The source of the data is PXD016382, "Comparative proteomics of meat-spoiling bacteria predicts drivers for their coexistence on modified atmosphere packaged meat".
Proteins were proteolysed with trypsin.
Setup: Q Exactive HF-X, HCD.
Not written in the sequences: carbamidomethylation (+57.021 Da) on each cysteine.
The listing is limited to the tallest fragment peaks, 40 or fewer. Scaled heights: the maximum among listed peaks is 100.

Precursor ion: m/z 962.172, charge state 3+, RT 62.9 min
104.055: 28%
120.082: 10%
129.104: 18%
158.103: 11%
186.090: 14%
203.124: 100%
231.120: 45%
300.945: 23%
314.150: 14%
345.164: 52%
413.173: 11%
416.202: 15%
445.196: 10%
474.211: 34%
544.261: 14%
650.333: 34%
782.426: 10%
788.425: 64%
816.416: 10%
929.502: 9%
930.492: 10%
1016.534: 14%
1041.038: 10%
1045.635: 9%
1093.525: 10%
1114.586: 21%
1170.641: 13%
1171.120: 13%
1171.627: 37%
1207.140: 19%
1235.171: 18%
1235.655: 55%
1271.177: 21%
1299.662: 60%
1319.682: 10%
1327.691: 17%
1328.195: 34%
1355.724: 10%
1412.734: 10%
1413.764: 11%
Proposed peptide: MVNAGALFAEFHALLPADEVPEKTEGK - 90%
Molecular formula: C130H202N32O40S
Matched intensity: 64%
Backbone bonds with an ion: 10 of 26
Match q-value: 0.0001
Protein's organism: Brochothrix thermosphacta
Neutral mass: 2883.494 Da
Assigned peaks: 104.06: immonium M, 120.08: immonium F, 129.10: y1-H2O, 186.09: int NA, 203.12: a2, 231.12: b2, 314.15: int NAGA, 345.16: b3, 413.17: int PADE, 416.20: b4, 544.26: b6, 650.33: y12 2+, 788.43: y7, 1016.53: y9, 1041.04: y19 2+, 1114.59: y20 2+, 1171.12: y21 2+, 1299.66: y12, 1327.69: y25 2+, 1328.20: y25 2+ isotope, 1412.73: y13